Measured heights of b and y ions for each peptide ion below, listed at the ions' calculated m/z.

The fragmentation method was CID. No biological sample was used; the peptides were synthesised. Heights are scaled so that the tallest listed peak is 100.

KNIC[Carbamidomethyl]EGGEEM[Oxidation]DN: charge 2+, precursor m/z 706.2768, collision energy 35
m/z: 243.145 | I: 3 b2
m/z: 248.088 | I: 13 y2
m/z: 356.229 | I: 23 b3
m/z: 395.123 | I: 21 y3
m/z: 509.219 | I: 1 b9²⁺
m/z: 516.260 | I: 32 b4
m/z: 524.166 | I: 15 y4
m/z: 582.737 | I: 20 b10²⁺
m/z: 640.250 | I: 100 b11²⁺
m/z: 645.302 | I: 83 b5
m/z: 653.208 | I: 8 y5
m/z: 759.345 | I: 17 b7
m/z: 767.251 | I: 64 y7
m/z: 888.388 | I: 64 b8
m/z: 896.294 | I: 35 y8
m/z: 1017.431 | I: 50 b9
m/z: 1056.324 | I: 46 y9
m/z: 1164.466 | I: 46 b10
m/z: 1169.409 | I: 8 y10
m/z: 1279.493 | I: 9 b11
m/z: 1283.451 | I: 1 y11

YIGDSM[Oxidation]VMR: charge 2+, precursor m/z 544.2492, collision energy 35
m/z: 175.119 | I: 4 y1
m/z: 276.635 | I: 1 y4²⁺
m/z: 277.155 | I: 18 b2
m/z: 306.159 | I: 2 y2
m/z: 334.176 | I: 2 b3
m/z: 405.228 | I: 2 y3
m/z: 406.175 | I: 2 y7²⁺
m/z: 449.203 | I: 6 b4
m/z: 462.717 | I: 6 y8²⁺
m/z: 536.235 | I: 39 b5
m/z: 552.263 | I: 1 y4
m/z: 639.295 | I: 8 y5
m/z: 683.271 | I: 2 b6
m/z: 754.322 | I: 4 y6
m/z: 782.339 | I: 2 b7
m/z: 811.344 | I: 100 y7
m/z: 913.379 | I: 4 b8
m/z: 924.428 | I: 2 y8

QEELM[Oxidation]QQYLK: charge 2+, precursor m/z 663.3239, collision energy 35
m/z: 258.108 | I: 14 b2
m/z: 260.197 | I: 32 y2
m/z: 387.151 | I: 21 b3
m/z: 423.260 | I: 64 y3
m/z: 470.252 | I: 39 y7²⁺
m/z: 500.235 | I: 18 b4
m/z: 534.773 | I: 21 y8²⁺
m/z: 551.319 | I: 54 y4
m/z: 599.295 | I: 29 y9²⁺
m/z: 647.271 | I: 46 b5
m/z: 679.377 | I: 100 y5
m/z: 775.329 | I: 7 b6
m/z: 826.413 | I: 86 y6
m/z: 903.388 | I: 21 b7
m/z: 939.497 | I: 36 y7
m/z: 1066.451 | I: 11 b8
m/z: 1068.539 | I: 54 y8
m/z: 1179.535 | I: 18 b9
m/z: 1197.582 | I: 7 y9

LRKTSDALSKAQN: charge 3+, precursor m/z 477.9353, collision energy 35
m/z: 250.171 | I: 1 b4²⁺
m/z: 261.119 | I: 2 y2
m/z: 270.192 | I: 5 b2
m/z: 274.145 | I: 2 y5²⁺
m/z: 293.687 | I: 2 b5²⁺
m/z: 330.687 | I: 5 y6²⁺
m/z: 332.156 | I: 4 y3
m/z: 351.201 | I: 59 b6²⁺
m/z: 386.719 | I: 28 b7²⁺
m/z: 398.287 | I: 16 b3
m/z: 423.719 | I: 5 y8²⁺
m/z: 443.261 | I: 65 b8²⁺
m/z: 460.251 | I: 32 y4
m/z: 486.777 | I: 14 b9²⁺
m/z: 499.335 | I: 4 b4
m/z: 517.759 | I: 2 y10²⁺
m/z: 547.283 | I: 100 y5
m/z: 550.825 | I: 14 b10²⁺
m/z: 581.807 | I: 3 y11²⁺
m/z: 586.367 | I: 17 b5
m/z: 650.373 | I: 64 b12²⁺
m/z: 659.857 | I: 8 y12²⁺
m/z: 660.367 | I: 36 y6
m/z: 701.394 | I: 11 b6
m/z: 731.405 | I: 26 y7
m/z: 772.431 | I: 12 b7
m/z: 846.432 | I: 1 y8
m/z: 885.515 | I: 3 b8

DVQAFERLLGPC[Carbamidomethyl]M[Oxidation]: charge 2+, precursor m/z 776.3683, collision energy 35
m/z: 326.084 | I: 4 y2
m/z: 423.137 | I: 20 y3
m/z: 423.709 | I: 3 b7²⁺
m/z: 480.158 | I: 71 y4
m/z: 593.242 | I: 8 y5
m/z: 669.321 | I: 2 y11²⁺
m/z: 690.309 | I: 2 b6
m/z: 693.845 | I: 1 b12²⁺
m/z: 706.326 | I: 3 y6
m/z: 846.410 | I: 3 b7
m/z: 862.427 | I: 2 y7
m/z: 959.495 | I: 9 b8
m/z: 991.470 | I: 2 y8
m/z: 1072.579 | I: 100 b9
m/z: 1129.600 | I: 29 b10
m/z: 1138.538 | I: 1 y9

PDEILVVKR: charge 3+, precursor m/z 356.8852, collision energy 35
m/z: 175.119 | I: 12 y1
m/z: 201.645 | I: 9 y3²⁺
m/z: 213.087 | I: 12 b2
m/z: 251.179 | I: 16 y4²⁺
m/z: 303.214 | I: 25 y2
m/z: 307.721 | I: 9 y5²⁺
m/z: 342.130 | I: 10 b3
m/z: 364.263 | I: 9 y6²⁺
m/z: 402.282 | I: 66 y3
m/z: 428.784 | I: 41 y7²⁺
m/z: 455.214 | I: 24 b4
m/z: 486.298 | I: 100 y8²⁺
m/z: 501.351 | I: 34 y4
m/z: 568.298 | I: 26 b5
m/z: 614.435 | I: 12 y5
m/z: 667.366 | I: 5 b6
m/z: 727.519 | I: 2 y6

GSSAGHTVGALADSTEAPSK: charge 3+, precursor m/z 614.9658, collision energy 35
m/z: 234.145 | I: 2 y2
m/z: 331.198 | I: 39 y3
m/z: 402.235 | I: 14 y4
m/z: 413.196 | I: 2 b10²⁺
m/z: 453.214 | I: 3 y9²⁺
m/z: 469.738 | I: 14 b11²⁺
m/z: 505.257 | I: 22 b12²⁺
m/z: 509.756 | I: 4 y10²⁺
m/z: 531.277 | I: 12 y5
m/z: 562.770 | I: 29 b13²⁺
m/z: 598.258 | I: 4 b7
m/z: 606.286 | I: 12 b14²⁺
m/z: 632.325 | I: 14 y6
m/z: 656.810 | I: 10 b15²⁺
m/z: 697.326 | I: 2 b8
m/z: 719.357 | I: 14 y7
m/z: 721.331 | I: 31 b16²⁺
m/z: 756.850 | I: 100 b17²⁺
m/z: 805.376 | I: 6 b18²⁺
m/z: 806.402 | I: 1 y17²⁺
m/z: 825.385 | I: 8 b10
m/z: 834.384 | I: 29 y8
m/z: 848.892 | I: 6 b19²⁺
m/z: 849.918 | I: 2 y18²⁺
m/z: 905.421 | I: 14 y9
m/z: 938.469 | I: 6 b11
m/z: 1009.506 | I: 2 b12
m/z: 1124.533 | I: 1 b13

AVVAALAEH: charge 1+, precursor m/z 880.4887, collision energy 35
m/z: 270.181 | I: 2 b3
m/z: 285.119 | I: 6 y2
m/z: 341.218 | I: 6 b4
m/z: 356.156 | I: 27 y3
m/z: 412.255 | I: 27 b5
m/z: 469.241 | I: 25 y4
m/z: 525.340 | I: 66 b6
m/z: 540.278 | I: 24 y5
m/z: 596.377 | I: 69 b7
m/z: 611.315 | I: 27 y6
m/z: 710.383 | I: 17 y7
m/z: 725.419 | I: 100 b8
m/z: 809.452 | I: 3 y8

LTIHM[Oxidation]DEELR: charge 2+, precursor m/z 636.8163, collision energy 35
m/z: 288.203 | I: 58 y2
m/z: 417.246 | I: 15 y3
m/z: 465.282 | I: 19 b4
m/z: 473.208 | I: 100 y7²⁺
m/z: 529.750 | I: 77 y8²⁺
m/z: 546.288 | I: 35 y4
m/z: 580.274 | I: 38 y9²⁺
m/z: 612.317 | I: 15 b5
m/z: 661.315 | I: 27 y5
m/z: 727.344 | I: 19 b6
m/z: 808.351 | I: 62 y6
m/z: 856.387 | I: 15 b7
m/z: 945.409 | I: 46 y7
m/z: 985.430 | I: 46 b8
m/z: 1058.494 | I: 12 y8
m/z: 1098.514 | I: 12 b9

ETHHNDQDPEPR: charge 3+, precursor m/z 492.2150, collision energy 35
m/z: 175.119 | I: 6 y1
m/z: 249.637 | I: 42 y4²⁺
m/z: 272.172 | I: 97 y2
m/z: 307.151 | I: 6 y5²⁺
m/z: 367.646 | I: 12 b6²⁺
m/z: 368.156 | I: 3 b3
m/z: 371.180 | I: 9 y6²⁺
m/z: 401.214 | I: 6 y3
m/z: 431.676 | I: 24 b7²⁺
m/z: 498.267 | I: 100 y4
m/z: 554.244 | I: 3 y9²⁺
m/z: 602.237 | I: 52 b10²⁺
m/z: 613.294 | I: 24 y5
m/z: 622.774 | I: 12 y10²⁺
m/z: 734.285 | I: 3 b6
m/z: 741.353 | I: 12 y6
m/z: 977.371 | I: 9 b8